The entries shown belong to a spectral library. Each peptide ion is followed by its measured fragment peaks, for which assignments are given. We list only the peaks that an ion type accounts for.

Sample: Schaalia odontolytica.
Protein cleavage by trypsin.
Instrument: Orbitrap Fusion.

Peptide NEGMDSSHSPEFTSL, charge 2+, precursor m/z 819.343
[120.0808] 37 = F immonium;
[216.0974] 32 = a2;
[219.1339] 39 = y2;
[226.0812] 16 = b2-H2O;
[244.0922] 50 = b2;
[301.1130] 31 = b3;
[314.1332] 14 = internal SPE;
[475.2151] 16 = internal PEFT;
[586.2194] 15 = b11++;
[693.3436] 14 = y6;
[858.3043] 16 = b8;
[945.3370] 56 = b9;
[1154.4144] 14 = b11-NH3;
[1171.4348] 100 = b11;
[1206.5262] 16 = y11;
[1318.4989] 57 = b12;
[1394.5944] 37 = y13
Match probability: 0.99

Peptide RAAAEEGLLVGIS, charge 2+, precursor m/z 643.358
[143.1177] 6 = internal GL-CO;
[171.1126] 5 = internal GL;
[185.1644] 1 = internal LV-CO;
[213.1595] 1 = internal LV;
[219.1333] 3 = y2;
[258.1451] 1 = y3-H2O;
[270.1808] 3 = internal LVG;
[375.2267] 1 = y4;
[499.2625] 1 = b5;
[628.3062] 2 = b6;
[634.3547] 1 = precursor-H2O++;
[685.3253] 14 = b7;
[770.4164] 6 = a8;
[780.3973] 3 = b8-H2O;
[798.4096] 62 = b8;
[883.4994] 9 = a9;
[893.4828] 5 = b9-H2O;
[911.4938] 72 = b9;
[982.5681] 12 = a10;
[1010.5614] 30 = b10;
[1039.5891] 3 = a11;
[1067.5829] 100 = b11
Match probability: 0.99

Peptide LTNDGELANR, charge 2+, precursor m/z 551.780
[175.1186] 30 = y1;
[187.1438] 14 = a2;
[197.1282] 7 = b2-H2O;
[215.1385] 21 = b2;
[360.1983] 11 = y3;
[473.2822] 21 = y4;
[602.3250] 7 = y5;
[659.3463] 56 = y6;
[774.3735] 43 = y7;
[814.3998] 7 = b8;
[888.4169] 100 = y8;
[989.4655] 18 = y9
Match probability: 0.99